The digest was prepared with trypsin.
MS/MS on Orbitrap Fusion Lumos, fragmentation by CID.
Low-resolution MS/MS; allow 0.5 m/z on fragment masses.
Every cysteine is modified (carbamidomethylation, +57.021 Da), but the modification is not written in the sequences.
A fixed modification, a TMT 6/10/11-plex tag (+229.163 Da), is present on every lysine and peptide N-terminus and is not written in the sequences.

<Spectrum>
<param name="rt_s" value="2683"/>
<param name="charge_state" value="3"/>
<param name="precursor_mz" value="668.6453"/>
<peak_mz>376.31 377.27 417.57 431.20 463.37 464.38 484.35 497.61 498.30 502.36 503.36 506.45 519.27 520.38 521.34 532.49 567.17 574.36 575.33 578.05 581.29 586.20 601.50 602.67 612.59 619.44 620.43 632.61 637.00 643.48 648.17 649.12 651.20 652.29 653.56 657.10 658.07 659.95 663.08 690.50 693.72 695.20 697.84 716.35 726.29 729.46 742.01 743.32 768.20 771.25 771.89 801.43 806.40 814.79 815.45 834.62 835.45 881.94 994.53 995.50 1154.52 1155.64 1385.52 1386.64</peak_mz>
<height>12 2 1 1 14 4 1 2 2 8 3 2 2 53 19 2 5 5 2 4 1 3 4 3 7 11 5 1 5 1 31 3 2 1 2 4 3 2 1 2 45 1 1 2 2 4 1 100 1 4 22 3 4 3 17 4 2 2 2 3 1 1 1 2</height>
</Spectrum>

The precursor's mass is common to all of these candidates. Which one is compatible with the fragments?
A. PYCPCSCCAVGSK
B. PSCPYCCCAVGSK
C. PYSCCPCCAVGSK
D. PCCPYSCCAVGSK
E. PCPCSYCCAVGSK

Choose B, PSCPYCCCAVGSK. Matched b and y ions by option: 8 for A, 11 for B, 8 for C, 8 for D and 8 for E.

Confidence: very strong, 99%
Annotated peaks: y1 = 376.31; y1 13C = 377.27; y2 = 463.37; y2 13C = 464.38; y3-H2O = 502.36; y3 = 520.38; y3 13C = 521.34; b3 = 574.36; b3 13C = 575.33; y4-H2O = 601.50; y4 = 619.44; y4 13C = 620.43; y5 = 690.50; b9 2+ = 693.72; b12 2+ = 814.79; b6 = 994.53; b7 = 1154.52